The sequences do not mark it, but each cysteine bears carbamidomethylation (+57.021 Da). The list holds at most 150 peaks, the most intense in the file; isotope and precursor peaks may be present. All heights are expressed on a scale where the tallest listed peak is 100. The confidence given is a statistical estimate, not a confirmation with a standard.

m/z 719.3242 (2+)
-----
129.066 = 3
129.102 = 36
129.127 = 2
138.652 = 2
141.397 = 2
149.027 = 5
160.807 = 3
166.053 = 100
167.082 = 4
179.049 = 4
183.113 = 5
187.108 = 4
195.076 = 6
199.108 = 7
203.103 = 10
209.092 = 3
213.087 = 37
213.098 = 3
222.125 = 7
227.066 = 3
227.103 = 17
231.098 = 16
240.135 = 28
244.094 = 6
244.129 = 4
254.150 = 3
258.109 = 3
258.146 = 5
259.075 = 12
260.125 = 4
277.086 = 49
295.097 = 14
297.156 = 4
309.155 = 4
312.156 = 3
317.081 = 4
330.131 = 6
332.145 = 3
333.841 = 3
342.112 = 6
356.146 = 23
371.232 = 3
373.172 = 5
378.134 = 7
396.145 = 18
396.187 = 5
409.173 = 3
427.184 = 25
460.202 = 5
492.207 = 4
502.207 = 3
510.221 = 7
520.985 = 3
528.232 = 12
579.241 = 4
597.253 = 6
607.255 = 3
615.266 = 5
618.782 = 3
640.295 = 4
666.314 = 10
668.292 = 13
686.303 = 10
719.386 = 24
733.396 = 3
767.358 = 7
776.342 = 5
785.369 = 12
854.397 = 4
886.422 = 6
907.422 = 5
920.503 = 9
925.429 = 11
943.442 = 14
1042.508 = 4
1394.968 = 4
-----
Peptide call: EKPEEATSAVTEM(ox)
Assignment confidence: 0.99
Other possibilities: none
Molecular formula: C58H96N14O26S | Intensity explained: 56% | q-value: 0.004 | Precursor neutral mass: 1436.634 Da | Cleavage: one end was not made by the enzyme | Order taken from the database: E1-K2, P3-T7, S8-A9
Fragment ions: 166.053 = y1, 277.086 = y2-H2O, 240.135 = b2-H2O, 427.184 = int. PEEA, 356.146 = int. PEE, 396.145 = y3, 227.103 = int. PE, 231.098 = y2-CH4SO, 295.097 = y2, 943.442 = b9, 785.369 = b7, 528.232 = int. PEEAT, 925.429 = b9-H2O, 666.314 = b6-H2O, 767.358 = b7-H2O, 199.108 = int. PE-CO, 378.134 = y3-H2O, 330.131 = int. EEA, 615.266 = int. PEEATS, 258.146 = b2, 854.397 = b8-H2O, 260.125 = int. ATS, 1042.508 = b10, 209.092 = int. PE-H2O, 332.145 = y3-CH4SO

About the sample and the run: The sample was taken from Caenorhabditis elegans. Meiotic nuclei isolated from young adults; anti-HA immunoprecipitation of SYP-4::HA, SDS-PAGE, in-gel trypsin or chymotrypsin digestion; nanoLC C18 (HSS T3) coupled to Orbitrap Fusion Lumos, positive mode, data-dependent MS/MS; Mascot search with phospho (STY). The proteins underwent chymotrypsin digestion.